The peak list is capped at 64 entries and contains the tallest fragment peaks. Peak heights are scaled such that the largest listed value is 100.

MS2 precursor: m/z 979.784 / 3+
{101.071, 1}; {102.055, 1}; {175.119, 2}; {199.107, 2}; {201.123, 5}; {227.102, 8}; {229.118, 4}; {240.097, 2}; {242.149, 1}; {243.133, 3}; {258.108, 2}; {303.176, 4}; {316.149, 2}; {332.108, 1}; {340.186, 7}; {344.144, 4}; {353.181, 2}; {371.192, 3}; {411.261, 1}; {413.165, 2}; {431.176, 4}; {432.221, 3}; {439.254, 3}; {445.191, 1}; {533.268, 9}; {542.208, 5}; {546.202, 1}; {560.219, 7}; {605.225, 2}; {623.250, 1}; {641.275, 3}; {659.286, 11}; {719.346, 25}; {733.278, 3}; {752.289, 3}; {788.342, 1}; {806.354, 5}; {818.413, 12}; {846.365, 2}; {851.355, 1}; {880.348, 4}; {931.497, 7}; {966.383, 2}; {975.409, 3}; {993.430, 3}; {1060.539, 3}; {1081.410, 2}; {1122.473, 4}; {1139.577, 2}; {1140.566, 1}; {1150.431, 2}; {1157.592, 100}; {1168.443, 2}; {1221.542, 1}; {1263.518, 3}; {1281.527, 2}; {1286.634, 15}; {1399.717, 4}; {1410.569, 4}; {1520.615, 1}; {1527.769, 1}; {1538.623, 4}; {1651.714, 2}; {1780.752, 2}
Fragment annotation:
| m/z | ion |
|---|---|
| 101.07 | Imm-Q |
| 102.06 | Imm-E |
| 175.12 | y1 |
| 199.11 | EP-CO internal |
| 201.12 | a2 |
| 227.10 | EP internal |
| 229.12 | b2 |
| 240.10 | EQ-H2O internal |
| 242.15 | QL internal |
| 243.13 | LE internal |
| 258.11 | EQ internal |
| 303.18 | y2 |
| 316.15 | a3 |
| 332.11 | DSE internal |
| 340.19 | LEP internal |
| 344.14 | b3 |
| 353.18 | LEQ-H2O internal |
| 371.19 | LEQ internal |
| 413.17 | b4-H2O |
| 431.18 | b4 |
| 432.22 | y3 |
| 439.25 | PELV internal |
| 445.19 | LDSE internal |
| 533.27 | y4 |
| 542.21 | b5-H2O |
| 560.22 | b5 |
| 641.28 | b6-H2O |
| 659.29 | b6 |
| 719.35 | y5 |
| 788.34 | b7-H2O |
| 806.35 | b7 |
| 818.41 | y6 |
| 931.50 | y7 |
| 966.38 | b8 |
| 1060.54 | y8 |
| 1081.41 | b9 |
| 1139.58 | y9-H2O |
| 1140.57 | y9-NH3 |
| 1150.43 | b10-H2O |
| 1157.59 | y9 |
| 1168.44 | b10 |
| 1263.52 | b11-H2O |
| 1281.53 | b11 |
| 1286.63 | y10 |
| 1399.72 | y11 |
| 1410.57 | b12 |
| 1520.62 | b13-H2O |
| 1527.77 | y12 |
| 1538.62 | b13 |
| 1651.71 | b14 |
| 1780.75 | b15 |
Sequence: DLDSEVFC(cam)DSLEQLEPELVWTEQR, 0.99
Mods: carbamidomethylation on C8 | Chemical formula: C127H193N31O47S | Calculated mass: 2936.3386 Da | Explained intensity: 91% | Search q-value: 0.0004 | Taxon: Homo sapiens | Precursor neutral mass: 2936.330 Da

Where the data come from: The sample analysed here came from Homo sapiens. The sample: strain: HCT116; material: cells; treatment: DSP crosslinking; extract: immunoprecipitation, on-bead tryptic digest. The sample was digested using trypsin. Mass spectrometer: Q Exactive Plus. Where isotope peaks gave a fragment's charge, it was converted to its singly charged m/z.